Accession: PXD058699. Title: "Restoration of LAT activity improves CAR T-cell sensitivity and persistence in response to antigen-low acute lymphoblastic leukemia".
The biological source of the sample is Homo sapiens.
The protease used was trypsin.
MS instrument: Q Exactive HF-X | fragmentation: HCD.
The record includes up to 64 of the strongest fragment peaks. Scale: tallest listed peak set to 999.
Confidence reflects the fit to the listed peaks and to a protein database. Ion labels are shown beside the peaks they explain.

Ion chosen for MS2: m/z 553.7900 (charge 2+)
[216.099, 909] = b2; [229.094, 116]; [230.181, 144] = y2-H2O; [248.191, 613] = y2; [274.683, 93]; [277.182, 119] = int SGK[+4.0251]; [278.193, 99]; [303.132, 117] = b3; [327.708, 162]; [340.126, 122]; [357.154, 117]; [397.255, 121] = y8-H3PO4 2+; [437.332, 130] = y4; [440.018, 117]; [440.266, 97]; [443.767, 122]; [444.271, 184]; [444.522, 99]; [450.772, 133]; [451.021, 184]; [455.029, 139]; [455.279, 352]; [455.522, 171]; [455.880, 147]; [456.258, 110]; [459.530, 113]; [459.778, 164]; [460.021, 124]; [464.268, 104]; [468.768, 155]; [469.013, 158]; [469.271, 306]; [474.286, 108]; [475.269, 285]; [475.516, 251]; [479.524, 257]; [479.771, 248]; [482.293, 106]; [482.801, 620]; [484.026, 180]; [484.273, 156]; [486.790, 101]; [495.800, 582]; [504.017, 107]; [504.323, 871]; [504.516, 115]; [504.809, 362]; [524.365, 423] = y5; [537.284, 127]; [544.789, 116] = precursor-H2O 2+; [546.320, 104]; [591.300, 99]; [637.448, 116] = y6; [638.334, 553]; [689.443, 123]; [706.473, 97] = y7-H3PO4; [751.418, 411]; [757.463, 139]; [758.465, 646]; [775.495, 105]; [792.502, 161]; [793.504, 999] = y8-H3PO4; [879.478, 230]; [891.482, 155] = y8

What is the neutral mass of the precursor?
The expression (m/z − 1.00728) × 2 evaluates to 1105.565 Da.

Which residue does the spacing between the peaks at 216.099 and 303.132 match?
The two peaks differ by 87.033; this matches serine (S), residue mass 87.032.

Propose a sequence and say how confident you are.
1. SQSS[+79.9663]LSGK[+4.0251]PK[+4.0251] (prob. 90%)
2. SQS[+79.9663]SLSGK[+4.0251]PK[+4.0251] (prob. 5%)
Localization is not certain.

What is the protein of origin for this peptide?
Bridge-like lipid transfer protein family member 3B (BLTP3B, A0JNW5), residues 1078 to 1087.

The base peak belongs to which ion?
The identity of the m/z 793.504 peak is y8-H3PO4: the last 8 residues (SSLSGKPK), charge 1+ after loss of phosphoric acid.

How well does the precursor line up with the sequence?
Since the calculated m/z is 553.7883, the error works out to +3.1 ppm.